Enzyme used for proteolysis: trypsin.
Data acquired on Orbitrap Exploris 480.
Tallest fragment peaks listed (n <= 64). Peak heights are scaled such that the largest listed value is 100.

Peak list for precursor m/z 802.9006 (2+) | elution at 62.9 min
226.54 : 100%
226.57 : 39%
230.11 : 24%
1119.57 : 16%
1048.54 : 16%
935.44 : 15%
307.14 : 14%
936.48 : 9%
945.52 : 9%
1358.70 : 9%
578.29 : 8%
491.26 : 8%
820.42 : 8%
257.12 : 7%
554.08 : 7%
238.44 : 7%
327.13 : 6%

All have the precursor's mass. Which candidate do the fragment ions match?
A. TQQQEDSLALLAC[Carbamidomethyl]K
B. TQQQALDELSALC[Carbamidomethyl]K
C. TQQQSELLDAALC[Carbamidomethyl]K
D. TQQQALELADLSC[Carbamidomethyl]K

Answer: B, TQQQALDELSALC[Carbamidomethyl]K.

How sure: 99%
Interpreted peaks:
230.11: b2
1119.57: y10
1048.54: y9
935.44: y8
307.14: y2
578.29: y5
491.26: y4
820.42: y7